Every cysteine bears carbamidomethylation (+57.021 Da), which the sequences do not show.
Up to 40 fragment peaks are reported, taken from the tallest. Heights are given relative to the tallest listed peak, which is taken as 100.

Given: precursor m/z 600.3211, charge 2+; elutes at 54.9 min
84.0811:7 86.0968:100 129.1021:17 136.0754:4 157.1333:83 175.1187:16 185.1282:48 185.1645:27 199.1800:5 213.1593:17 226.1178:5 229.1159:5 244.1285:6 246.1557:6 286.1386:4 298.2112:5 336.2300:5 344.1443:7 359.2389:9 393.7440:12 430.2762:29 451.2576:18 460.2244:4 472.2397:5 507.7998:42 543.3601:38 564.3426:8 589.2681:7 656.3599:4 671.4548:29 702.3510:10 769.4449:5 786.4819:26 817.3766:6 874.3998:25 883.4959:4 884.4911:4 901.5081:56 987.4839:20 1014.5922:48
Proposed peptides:
* LVIGDLENNGR, probability 99%
PTMs: none
Formula: C50H86N16O18
Calculated monoisotopic mass: 1198.6306 Da
Precursor mass error: -2.5 ppm
Intensity explained: 31%
Bond coverage: 7 of 10
Neutral mass: 1198.628 Da
Order not fixed by the main ion series: L1-V2, N8-G10
Peaks accounted for:
84.0811 7 none
86.0968 100 immonium L/I
129.1021 17 none
136.0754 4 none
157.1333 83 none
175.1187 16 y1
185.1282 48 none
185.1645 27 a2
199.1800 5 none
213.1593 17 b2
226.1178 5 none
229.1159 5 none
244.1285 6 none
246.1557 6 none
286.1386 4 int(IGD)
298.2112 5 none
336.2300 5 none
344.1443 7 none
359.2389 9 none
393.7440 12 none
430.2762 29 none
451.2576 18 none
460.2244 4 y4
472.2397 5 none
507.7998 42 none
543.3601 38 none
564.3426 8 none
589.2681 7 y5
656.3599 4 none
671.4548 29 none
702.3510 10 y6
769.4449 5 none
786.4819 26 none
817.3766 6 y7
874.3998 25 y8
883.4959 4 none
884.4911 4 none
901.5081 56 none
987.4839 20 y9
1014.5922 48 none
Likely interfering peptide: AIIDDKLALAR [z=2] - b2 = 185.13; y2 = 246.16; b3 = 298.21; y3 = 359.24; y4 = 430.28; y5 = 543.36; b6 = 656.36; y6 = 671.45; b7 = 769.44; y7 = 786.48; y8 = 901.51; y9 = 1014.59

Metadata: The specimen is from Segatella baroniae B14. Prevotella bryantii B14 was grown anaerobically with or without monensin (ethanol vehicle control) and sampled over 72 h for label-free proteomics. The design compares monensin-treated and control cultures across time points, with triplicate cultures. Protein extraction, SDS-PAGE, in-gel tryptic digest, STAGE tips; nano-LC (C18, 110 min gradient) on Q Exactive HF-X, label-free quantification with MaxQuant. Recorded for this sample: strain: B14; material: cells; medium: M2-B. The protease here was trypsin. Fragment ions were generated by HCD.